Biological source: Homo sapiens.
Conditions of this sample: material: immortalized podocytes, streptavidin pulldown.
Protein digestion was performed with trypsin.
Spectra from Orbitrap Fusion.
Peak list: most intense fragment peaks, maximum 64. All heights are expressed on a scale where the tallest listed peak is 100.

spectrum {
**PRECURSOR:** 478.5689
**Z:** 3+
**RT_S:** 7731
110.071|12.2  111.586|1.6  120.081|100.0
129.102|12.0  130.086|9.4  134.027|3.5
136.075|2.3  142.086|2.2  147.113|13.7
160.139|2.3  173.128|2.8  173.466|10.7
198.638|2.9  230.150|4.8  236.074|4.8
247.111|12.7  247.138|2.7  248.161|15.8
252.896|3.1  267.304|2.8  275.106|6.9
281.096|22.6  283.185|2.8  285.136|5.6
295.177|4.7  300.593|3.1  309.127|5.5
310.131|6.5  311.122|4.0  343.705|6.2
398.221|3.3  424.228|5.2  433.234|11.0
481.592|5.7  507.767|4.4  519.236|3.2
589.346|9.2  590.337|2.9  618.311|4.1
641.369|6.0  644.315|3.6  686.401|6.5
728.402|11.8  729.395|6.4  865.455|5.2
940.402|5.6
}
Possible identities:
1. FC[Carboxymethyl]LFHSFFVTK (confidence 99%)
Modified residues: carboxymethylation on C2; Calculated monoisotopic mass: 1432.6849 Da; Share of listed intensity explained: 69%; Bonds covered: 6 of 10; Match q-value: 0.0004; Protein match: Myb-binding protein 1A (MYBBP1A, Q9BQG0); Residues: 478-488; Observed mass: 1432.685 Da; Order not fixed by the main ion series: F1-F4, F8-V9
Labelled peaks: 110.071 H immonium; 120.081 F immonium; 129.102 y1-H2O; 130.086 y1-NH3; 147.113 y1; 230.150 y2-H2O; 247.111 internal-C[Carboxymethyl]L-CO; 248.161 y2; 275.106 internal-C[Carboxymethyl]L; 281.096 a2; 285.136 internal-FH; 398.221 internal-LFH; 424.228 y7-H2O++; 433.234 y7++; 519.236 internal-FHSF; 641.369 y5; 728.402 y6; 865.455 y7; 940.402 b7